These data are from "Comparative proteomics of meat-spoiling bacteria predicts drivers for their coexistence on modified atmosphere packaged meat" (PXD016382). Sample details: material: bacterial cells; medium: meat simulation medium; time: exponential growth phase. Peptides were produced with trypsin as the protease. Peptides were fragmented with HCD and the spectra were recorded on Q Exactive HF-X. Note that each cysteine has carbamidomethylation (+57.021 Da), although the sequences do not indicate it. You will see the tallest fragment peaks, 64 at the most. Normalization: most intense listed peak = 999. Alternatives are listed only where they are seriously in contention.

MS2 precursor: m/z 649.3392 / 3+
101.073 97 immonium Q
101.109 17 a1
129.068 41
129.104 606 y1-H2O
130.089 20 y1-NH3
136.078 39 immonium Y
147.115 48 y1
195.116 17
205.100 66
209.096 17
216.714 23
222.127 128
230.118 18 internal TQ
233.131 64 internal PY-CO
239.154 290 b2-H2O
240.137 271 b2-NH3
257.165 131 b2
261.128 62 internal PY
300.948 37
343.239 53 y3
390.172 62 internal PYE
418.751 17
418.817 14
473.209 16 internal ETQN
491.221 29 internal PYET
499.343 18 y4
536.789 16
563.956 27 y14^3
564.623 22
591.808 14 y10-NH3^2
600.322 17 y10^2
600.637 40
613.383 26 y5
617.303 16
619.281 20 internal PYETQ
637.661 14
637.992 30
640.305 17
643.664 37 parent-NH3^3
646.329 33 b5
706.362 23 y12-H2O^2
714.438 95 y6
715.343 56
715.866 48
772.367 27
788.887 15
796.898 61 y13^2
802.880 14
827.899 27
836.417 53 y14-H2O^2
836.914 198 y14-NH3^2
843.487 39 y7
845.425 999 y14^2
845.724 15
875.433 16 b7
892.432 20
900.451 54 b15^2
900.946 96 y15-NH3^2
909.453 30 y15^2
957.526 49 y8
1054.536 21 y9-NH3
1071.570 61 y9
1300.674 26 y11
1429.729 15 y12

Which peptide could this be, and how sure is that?
KQPYETQNNETNRPVK
Posterior probability: 0.99